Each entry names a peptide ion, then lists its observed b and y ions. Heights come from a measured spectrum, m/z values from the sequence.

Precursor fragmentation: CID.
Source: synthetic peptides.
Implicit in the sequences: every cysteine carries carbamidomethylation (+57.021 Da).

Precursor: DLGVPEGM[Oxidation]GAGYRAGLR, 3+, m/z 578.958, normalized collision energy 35
173.1159 (I=1) "y3^2+"
175.1190 (I=1) "y1"
229.1183 (I=4) "b2"
286.1397 (I=13) "b3"
288.2030 (I=1) "y2"
345.2245 (I=1) "y3"
368.2166 (I=1) "y6^2+"
385.2082 (I=24) "b4"
396.7274 (I=1) "y7^2+"
416.2616 (I=1) "y4"
432.2459 (I=1) "y8^2+"
482.2609 (I=1) "b5"
534.2744 (I=1) "y10^2+"
562.7851 (I=1) "y11^2+"
572.3627 (I=3) "y5"
611.3035 (I=1) "b6"
627.3064 (I=1) "y12^2+"
660.3061 (I=1) "b13^2+"
668.3250 (I=1) "b7"
675.8328 (I=100) "y13^2+"
695.8246 (I=1) "b14^2+"
724.3354 (I=1) "b15^2+"
725.3670 (I=2) "y14^2+"
735.4260 (I=1) "y6"
753.8777 (I=23) "y15^2+"
780.8774 (I=1) "b16^2+"
792.4475 (I=1) "y7"
863.4846 (I=1) "y8"
872.3818 (I=1) "b9"
920.5061 (I=1) "y9"
943.4189 (I=1) "b10"
1319.6049 (I=1) "b13"
1350.6583 (I=1) "y13"

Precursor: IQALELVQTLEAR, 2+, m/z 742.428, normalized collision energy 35
242.1499 (I=18) "b2"
246.1561 (I=18) "y2"
313.1870 (I=25) "b3"
359.1981 (I=1) "y6^2+"
375.1987 (I=65) "y3"
408.7323 (I=1) "y7^2+"
426.2711 (I=13) "b4"
488.2827 (I=30) "y4"
555.3137 (I=23) "b5"
589.3304 (I=62) "y5"
621.8563 (I=4) "y11^2+"
668.3978 (I=41) "b6"
685.8856 (I=7) "y12^2+"
717.3890 (I=100) "y6"
767.4662 (I=44) "b7"
816.4574 (I=80) "y7"
895.5247 (I=28) "b8"
929.5414 (I=58) "y8"
996.5724 (I=19) "b9"
1058.5841 (I=68) "y9"
1109.6565 (I=34) "b10"
1171.6681 (I=25) "y10"
1238.6991 (I=25) "b11"
1242.7052 (I=67) "y11"
1309.7362 (I=10) "b12"

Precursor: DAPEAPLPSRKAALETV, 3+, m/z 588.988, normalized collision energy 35
187.0713 (I=3) "b2"
219.1339 (I=1) "y2"
284.1241 (I=1) "b3"
348.1765 (I=1) "y3"
366.2185 (I=1) "y7^2+"
413.1667 (I=1) "b4"
444.2691 (I=1) "y8^2+"
461.2606 (I=1) "y4"
484.2038 (I=4) "b5"
536.3115 (I=2) "y10^2+"
581.2566 (I=1) "b6"
581.8144 (I=1) "b11^2+"
603.3348 (I=1) "y6"
617.3329 (I=1) "b12^2+"
641.3799 (I=42) "y12^2+"
652.8515 (I=1) "b13^2+"
676.8984 (I=10) "y13^2+"
694.3406 (I=1) "b7"
709.3936 (I=1) "b14^2+"
731.4298 (I=1) "y7"
741.4197 (I=22) "y14^2+"
789.9461 (I=100) "y15^2+"
791.3934 (I=19) "b8"
824.4387 (I=6) "b16^2+"
825.4647 (I=2) "y16^2+"
974.5629 (I=1) "y9"

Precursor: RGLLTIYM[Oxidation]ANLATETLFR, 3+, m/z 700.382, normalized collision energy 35
214.1299 (I=1) "b2"
218.1394 (I=1) "y3^2+"
271.1765 (I=1) "b5^2+"
322.1874 (I=22) "y2"
327.2139 (I=1) "b3"
327.7185 (I=1) "b6^2+"
333.1845 (I=3) "y5^2+"
383.7083 (I=2) "y6^2+"
409.2502 (I=2) "b7^2+"
419.2269 (I=6) "y7^2+"
435.2714 (I=13) "y3"
440.2980 (I=10) "b4"
482.7679 (I=9) "b8^2+"
518.2864 (I=8) "b9^2+"
536.3191 (I=24) "y4"
541.3456 (I=8) "b5"
568.3090 (I=3) "y10^2+"
575.3079 (I=41) "b10^2+"
631.8499 (I=100) "b11^2+"
641.8267 (I=4) "y11^2+"
654.4297 (I=14) "b6"
665.3617 (I=29) "y5"
667.3685 (I=44) "b12^2+"
717.8923 (I=8) "b13^2+"
723.3583 (I=4) "y12^2+"
766.4094 (I=40) "y6"
779.9003 (I=3) "y13^2+"
782.4136 (I=10) "b14^2+"
817.4930 (I=8) "b7"
830.4242 (I=4) "y14^2+"
832.9374 (I=12) "b15^2+"
837.4465 (I=49) "y7"
889.4795 (I=16) "b16^2+"
943.5082 (I=8) "y16^2+"
950.5306 (I=7) "y8"
963.0137 (I=18) "b17^2+"
964.5284 (I=17) "b8"
1035.5656 (I=3) "b9"
1064.5735 (I=4) "y9"
1135.6106 (I=2) "y10"
1149.6085 (I=6) "b10"
1262.6925 (I=2) "b11"
1282.6460 (I=1) "y11"
1434.7773 (I=1) "b13"

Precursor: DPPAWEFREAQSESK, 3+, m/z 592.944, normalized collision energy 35
182.0974 (I=1) "y3^2+"
213.0870 (I=3) "b2"
234.1448 (I=1) "y2"
310.1397 (I=1) "b3"
325.1612 (I=1) "y6^2+"
363.1874 (I=1) "y3"
381.1768 (I=2) "b4"
389.6825 (I=1) "y7^2+"
450.2195 (I=1) "y4"
467.7331 (I=1) "y8^2+"
500.2378 (I=1) "b8^2+"
541.2673 (I=3) "y9^2+"
564.7591 (I=1) "b9^2+"
567.2562 (I=5) "b5"
578.2780 (I=1) "y5"
600.2776 (I=1) "b10^2+"
605.7886 (I=2) "y10^2+"
649.3151 (I=1) "y6"
664.3069 (I=1) "b11^2+"
696.2988 (I=1) "b6"
698.8282 (I=9) "y11^2+"
734.3468 (I=7) "y12^2+"
772.3442 (I=1) "b13^2+"
778.3577 (I=1) "y7"
782.8732 (I=100) "y13^2+"
815.8602 (I=1) "b14^2+"
831.3995 (I=1) "y14^2+"
843.3672 (I=1) "b7"
934.4589 (I=1) "y8"
999.4683 (I=1) "b8"
1081.5272 (I=1) "y9"
1128.5109 (I=1) "b9"
1199.5480 (I=1) "b10"
1210.5698 (I=1) "y10"
1327.6066 (I=1) "b11"
1414.6385 (I=1) "b12"

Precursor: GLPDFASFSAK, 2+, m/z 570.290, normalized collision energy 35
171.1128 (I=6) "b2"
218.1499 (I=2) "y2"
268.1656 (I=2) "b3"
270.1448 (I=1) "y5^2+"
305.1819 (I=8) "y3"
305.6634 (I=8) "y6^2+"
383.1925 (I=3) "b4"
436.7111 (I=1) "y8^2+"
452.2504 (I=10) "y4"
530.2609 (I=17) "b5"
539.2824 (I=22) "y5"
541.7795 (I=3) "y10^2+"
601.2980 (I=18) "b6"
610.3195 (I=25) "y6"
688.3301 (I=9) "b7"
757.3879 (I=16) "y7"
835.3985 (I=8) "b8"
872.4149 (I=10) "y8"
922.4305 (I=6) "b9"
969.4677 (I=100) "y9"
993.4677 (I=4) "b10"